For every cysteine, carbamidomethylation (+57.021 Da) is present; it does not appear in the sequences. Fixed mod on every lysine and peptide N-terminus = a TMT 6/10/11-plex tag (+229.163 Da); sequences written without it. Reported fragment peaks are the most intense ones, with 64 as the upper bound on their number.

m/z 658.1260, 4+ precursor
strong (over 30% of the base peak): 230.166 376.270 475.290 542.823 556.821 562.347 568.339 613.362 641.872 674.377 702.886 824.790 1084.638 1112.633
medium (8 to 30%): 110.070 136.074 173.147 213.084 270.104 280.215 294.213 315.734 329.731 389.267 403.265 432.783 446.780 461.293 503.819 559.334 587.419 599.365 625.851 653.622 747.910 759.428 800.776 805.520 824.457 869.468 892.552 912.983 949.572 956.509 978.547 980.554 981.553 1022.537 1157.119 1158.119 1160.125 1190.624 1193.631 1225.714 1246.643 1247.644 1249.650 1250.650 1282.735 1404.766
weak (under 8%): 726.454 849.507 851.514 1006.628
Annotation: {"376.270": "y1", "562.347": "y2", "1006.628": "y4", "503.819": "y4(2+)", "568.339": "y5(2+)", "625.851": "y6(2+)", "674.377": "y7(2+)", "1404.766": "y8", "702.886": "y8(2+)", "759.428": "y9(2+)", "869.468": "y11(2+)", "912.983": "y12(2+)", "587.419": "b1", "294.213": "b1(2+)", "329.731": "b2(2+)", "805.520": "b3", "403.265": "b3(2+)", "892.552": "b4", "446.780": "b4(2+)", "949.572": "b5", "475.290": "b5(2+)", "1112.633": "b6", "556.821": "b6(2+)", "1225.714": "b7", "613.362": "b7(2+)", "1282.735": "b8", "641.872": "b8(2+)", "747.910": "b10(2+)", "559.334": "y5-H2O(2+)", "1084.638": "a6", "653.622": "precursor-H2O(4+)", "213.084": "PD internal", "270.104": "GPD internal", "136.074": "imm. Y", "230.166": "intact tag"}
Best hit: KAFSGYLGPDESKWK (very high)
Modifications: only the fixed ones; Calculated monoisotopic mass: 2628.5087 Da; Mass error: -12.8 ppm; Bond coverage: 13 of 14; From protein: S-formylglutathione hydrolase (Esd, Q9R0P3); Neutral mass: 2628.475 Da

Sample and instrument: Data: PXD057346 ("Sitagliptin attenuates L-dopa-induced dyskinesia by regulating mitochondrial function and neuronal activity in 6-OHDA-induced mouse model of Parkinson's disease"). The sample comes from Mus musculus. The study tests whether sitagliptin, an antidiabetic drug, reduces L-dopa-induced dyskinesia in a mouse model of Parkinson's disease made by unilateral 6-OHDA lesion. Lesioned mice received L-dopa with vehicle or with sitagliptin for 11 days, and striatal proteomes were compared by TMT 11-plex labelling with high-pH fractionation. Experimental condition: run type: fraction series; material: striatum; mixed conditions: vehicle + L-dopa and sitagliptin + L-dopa; fraction: fraction 01. The digesting enzyme was trypsin. How were the spectra acquired? On Orbitrap Exploris 240, using HCD.